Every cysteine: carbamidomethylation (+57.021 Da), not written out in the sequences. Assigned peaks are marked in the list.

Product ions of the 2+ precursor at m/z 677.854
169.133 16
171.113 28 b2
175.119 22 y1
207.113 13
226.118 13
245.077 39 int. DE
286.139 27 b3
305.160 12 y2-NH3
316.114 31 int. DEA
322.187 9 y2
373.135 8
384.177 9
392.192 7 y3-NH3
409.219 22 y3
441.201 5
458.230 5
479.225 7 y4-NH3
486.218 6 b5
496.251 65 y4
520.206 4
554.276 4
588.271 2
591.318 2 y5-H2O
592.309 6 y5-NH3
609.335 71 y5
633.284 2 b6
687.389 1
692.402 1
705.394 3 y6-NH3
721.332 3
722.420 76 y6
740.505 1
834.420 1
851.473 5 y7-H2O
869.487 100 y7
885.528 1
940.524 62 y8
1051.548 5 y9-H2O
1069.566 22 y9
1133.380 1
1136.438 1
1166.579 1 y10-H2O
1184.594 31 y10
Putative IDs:
#1 GLDEAFLLSSFR (confidence 99%)
PTMs: none; Explained intensity: 88%; Bond coverage: 10 of 11; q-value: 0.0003; Source protein: Thrombospondin-4a (thbs4a, A0A1S3PF42); Species: Salmo salar; Neutral mass: 1353.693 Da

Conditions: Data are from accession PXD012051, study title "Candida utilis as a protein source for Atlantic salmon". The sample was obtained from Salmo salar. Conditions of this sample: material: blood plasma. Proteins were digested with trypsin. Source instrument: Q Exactive.